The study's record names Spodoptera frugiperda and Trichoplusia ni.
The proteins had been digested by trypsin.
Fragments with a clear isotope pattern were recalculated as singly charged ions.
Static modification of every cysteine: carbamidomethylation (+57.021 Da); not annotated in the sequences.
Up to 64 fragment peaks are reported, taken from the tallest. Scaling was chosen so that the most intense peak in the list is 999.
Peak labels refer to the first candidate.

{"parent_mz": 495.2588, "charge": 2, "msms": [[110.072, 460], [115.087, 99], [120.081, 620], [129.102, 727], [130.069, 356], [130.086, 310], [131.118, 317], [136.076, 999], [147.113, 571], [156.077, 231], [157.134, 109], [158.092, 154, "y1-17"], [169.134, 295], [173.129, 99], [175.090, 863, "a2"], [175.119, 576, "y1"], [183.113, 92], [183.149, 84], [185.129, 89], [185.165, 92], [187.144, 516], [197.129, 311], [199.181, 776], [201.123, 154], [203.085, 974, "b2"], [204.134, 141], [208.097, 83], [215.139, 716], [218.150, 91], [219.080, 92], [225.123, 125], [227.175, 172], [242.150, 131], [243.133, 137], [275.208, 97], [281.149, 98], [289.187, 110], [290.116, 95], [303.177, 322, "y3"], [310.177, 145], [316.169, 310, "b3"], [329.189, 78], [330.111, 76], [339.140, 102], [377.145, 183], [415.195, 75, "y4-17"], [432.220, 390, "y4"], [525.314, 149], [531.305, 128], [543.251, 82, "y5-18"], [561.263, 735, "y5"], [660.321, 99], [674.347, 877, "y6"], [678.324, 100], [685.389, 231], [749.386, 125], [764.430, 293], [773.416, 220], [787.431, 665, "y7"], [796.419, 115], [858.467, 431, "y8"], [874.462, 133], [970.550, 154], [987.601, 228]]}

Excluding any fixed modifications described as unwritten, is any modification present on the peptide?
Nope.

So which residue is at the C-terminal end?
Arginine (R)

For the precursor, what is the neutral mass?
The m/z less the proton mass (1.00728), all multiplied by 2, is 988.503 Da.

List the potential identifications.
MALLEEGAR
Posterior probability: 99%

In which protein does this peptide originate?
LOW QUALITY PROTEIN: eIF-2-alpha kinase activator GCN1 (LOC118266886, A0A9R0EI93, Spodoptera frugiperda), residues 2627 to 2635; the same sequence is also encoded elsewhere (other genes: 2).

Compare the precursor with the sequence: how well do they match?
Expected m/z 495.2579; deviation +1.9 ppm.